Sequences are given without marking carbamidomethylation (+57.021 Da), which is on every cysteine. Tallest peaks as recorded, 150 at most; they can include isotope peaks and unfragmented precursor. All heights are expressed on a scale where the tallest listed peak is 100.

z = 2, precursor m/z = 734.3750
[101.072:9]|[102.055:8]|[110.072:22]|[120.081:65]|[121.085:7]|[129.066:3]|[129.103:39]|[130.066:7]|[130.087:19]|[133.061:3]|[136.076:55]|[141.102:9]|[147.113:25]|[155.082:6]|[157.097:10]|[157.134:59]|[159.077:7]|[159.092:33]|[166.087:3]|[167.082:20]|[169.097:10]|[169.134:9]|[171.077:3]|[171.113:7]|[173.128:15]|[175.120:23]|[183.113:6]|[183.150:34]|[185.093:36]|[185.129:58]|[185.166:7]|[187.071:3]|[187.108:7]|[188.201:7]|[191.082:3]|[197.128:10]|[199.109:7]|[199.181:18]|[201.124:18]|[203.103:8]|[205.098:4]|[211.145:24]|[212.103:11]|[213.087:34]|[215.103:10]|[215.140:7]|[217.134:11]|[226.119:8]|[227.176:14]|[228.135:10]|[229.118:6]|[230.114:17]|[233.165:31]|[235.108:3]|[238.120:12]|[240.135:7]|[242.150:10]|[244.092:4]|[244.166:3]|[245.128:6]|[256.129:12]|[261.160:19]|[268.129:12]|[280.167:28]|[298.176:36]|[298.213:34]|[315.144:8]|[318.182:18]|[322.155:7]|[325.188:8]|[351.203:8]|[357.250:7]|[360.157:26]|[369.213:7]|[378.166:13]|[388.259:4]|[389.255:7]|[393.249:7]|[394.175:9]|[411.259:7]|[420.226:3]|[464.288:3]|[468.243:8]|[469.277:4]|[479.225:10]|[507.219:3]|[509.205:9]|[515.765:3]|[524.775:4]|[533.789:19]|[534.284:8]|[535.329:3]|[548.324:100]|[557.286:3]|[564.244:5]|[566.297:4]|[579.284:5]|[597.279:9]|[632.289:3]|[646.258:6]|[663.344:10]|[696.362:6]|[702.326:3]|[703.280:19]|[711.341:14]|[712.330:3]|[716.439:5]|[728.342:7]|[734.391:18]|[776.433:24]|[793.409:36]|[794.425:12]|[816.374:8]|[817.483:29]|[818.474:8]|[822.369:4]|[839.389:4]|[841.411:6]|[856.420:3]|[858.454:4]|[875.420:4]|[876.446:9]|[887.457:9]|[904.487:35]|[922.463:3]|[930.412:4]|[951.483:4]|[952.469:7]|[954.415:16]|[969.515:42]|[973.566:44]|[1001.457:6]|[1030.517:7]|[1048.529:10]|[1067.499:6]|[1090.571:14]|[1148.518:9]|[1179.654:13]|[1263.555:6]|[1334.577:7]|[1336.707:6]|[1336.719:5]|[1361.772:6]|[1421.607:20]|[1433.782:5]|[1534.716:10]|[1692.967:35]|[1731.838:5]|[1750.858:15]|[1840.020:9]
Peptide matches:
1. VDYWQLDPYIR | 90%
Modified residues: none
Calculated monoisotopic mass: 1466.7194 Da
Matched intensity: 19%
Backbone bonds with an ion: 7 of 10
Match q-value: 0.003
Taxon: Sordaria macrospora
Neutral mass: 1466.735 Da
Order not shown by the fragments: V1-D2, P8-I10
Assignments: y4 = 548.32; imm. Y = 136.08; y7 = 904.49; imm. W = 159.09; b3-H2O = 360.16; y6 = 776.43; y1 = 175.12; y8 = 1090.57; b3 = 378.17; y5 = 663.34; b2 = 215.10; y7-NH3 = 887.46; imm. Q = 101.07; a2 = 187.11; b4 = 564.24

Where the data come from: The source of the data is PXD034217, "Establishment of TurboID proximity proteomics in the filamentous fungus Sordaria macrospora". The sample was obtained from Sordaria macrospora. The sample: material: mycelium; medium: Sordaria Westergaard's medium with 50 nM biotin and 40 mg/L arginine; time: 4 days growth; treatment: biotin boost 10 µM, 30 min; extract: biotin affinity purification (Strep-Tactin). For digestion, trypsin was used. Spectra from Q Exactive HF. Fragment m/z values are singly charged equivalents where a charge could be assigned, and as recorded otherwise.